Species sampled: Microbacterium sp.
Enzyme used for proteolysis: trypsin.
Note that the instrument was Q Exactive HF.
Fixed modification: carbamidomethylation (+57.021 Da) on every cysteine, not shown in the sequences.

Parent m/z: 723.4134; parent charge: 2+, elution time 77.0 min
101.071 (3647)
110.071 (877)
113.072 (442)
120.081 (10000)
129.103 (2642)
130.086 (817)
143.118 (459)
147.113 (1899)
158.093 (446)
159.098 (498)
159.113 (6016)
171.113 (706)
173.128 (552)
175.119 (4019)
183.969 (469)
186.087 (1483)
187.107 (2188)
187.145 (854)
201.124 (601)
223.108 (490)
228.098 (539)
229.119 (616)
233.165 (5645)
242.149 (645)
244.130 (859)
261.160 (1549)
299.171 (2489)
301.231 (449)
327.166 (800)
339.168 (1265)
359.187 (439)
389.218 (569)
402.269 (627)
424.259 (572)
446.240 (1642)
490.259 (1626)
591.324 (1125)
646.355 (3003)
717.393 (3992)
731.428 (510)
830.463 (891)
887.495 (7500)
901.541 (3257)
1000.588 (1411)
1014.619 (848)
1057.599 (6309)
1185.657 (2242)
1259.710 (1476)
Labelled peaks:
immonium Q 101.071
immonium F 120.081
internal GL-CO 143.118
y1-NH3 158.093
internal GL 171.113
internal VT-CO 173.128
y1 175.119
internal QG 186.087
internal VT 201.124
a2 233.165
internal IQ 242.149
b2 261.160
internal IQG 299.171
b3 389.218
b4 446.240
y4 490.259
y6 646.355
y7 717.393
y8 830.463
y9 887.495
y10 1000.588
b11 1057.599
y12 1185.657
Potential peptides:
1. FIQGLGLAGVTVDR - strong, 90%
Modified residues: none
Molecular formula: C65H108N18O19
Monoisotopic mass: 1444.8038 Da
Precursor error: +5.8 ppm
Matched intensity: 67%
Source protein: 50S ribosomal protein L20 (rplT, A0ACD4B9R3)
Location: 79-92
Observed mass: 1444.812 Da
Probable co-eluting peptide: SVGSTLGLDTIALAK [z=2] - y1 147.113, b2 187.107, b3 244.130, y4 402.269, y7 731.428, y9 901.541, y10 1014.619